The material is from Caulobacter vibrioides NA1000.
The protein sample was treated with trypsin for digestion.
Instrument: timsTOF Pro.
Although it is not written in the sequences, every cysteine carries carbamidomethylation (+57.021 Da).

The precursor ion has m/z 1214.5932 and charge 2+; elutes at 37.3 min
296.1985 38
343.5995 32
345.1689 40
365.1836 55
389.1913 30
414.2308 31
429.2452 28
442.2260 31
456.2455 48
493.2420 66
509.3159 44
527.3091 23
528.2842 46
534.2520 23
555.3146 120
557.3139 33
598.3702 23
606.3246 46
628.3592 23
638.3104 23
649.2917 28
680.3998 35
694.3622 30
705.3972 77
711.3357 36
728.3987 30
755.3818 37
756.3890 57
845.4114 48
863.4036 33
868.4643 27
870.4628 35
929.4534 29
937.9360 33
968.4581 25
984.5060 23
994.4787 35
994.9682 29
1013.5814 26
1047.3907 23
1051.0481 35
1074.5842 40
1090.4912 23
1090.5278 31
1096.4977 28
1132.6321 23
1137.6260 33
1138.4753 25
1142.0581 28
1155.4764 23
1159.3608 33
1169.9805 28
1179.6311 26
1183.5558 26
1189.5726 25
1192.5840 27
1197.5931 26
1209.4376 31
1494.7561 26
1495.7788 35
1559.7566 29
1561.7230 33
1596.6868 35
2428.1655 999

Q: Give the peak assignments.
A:
- 365.1836: y(3) +M(ox)AK
- 493.2420: y(4) +Q
- 606.3246: y(5) +I
- 705.3972: y(6) +V
- 868.4643: y(7) +Y
- 442.2260: b(4)
- 555.3146: b(5) +L
- 755.3818: b(7) +AE
- 1090.4912: b(10) +DGY
- 1189.5726: b(11) +V
- 429.2452: y(4)-CH4SO
- 1494.7561: y(13)-CH4SO
- 414.2308: a(4)
- 2428.1655: parent

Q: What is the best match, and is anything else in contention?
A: VQDVLAEDGYVQQDYVIQM(ox)AK [secure]

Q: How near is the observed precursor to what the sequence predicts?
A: Error +3.7 ppm vs. calculated m/z 1214.5887.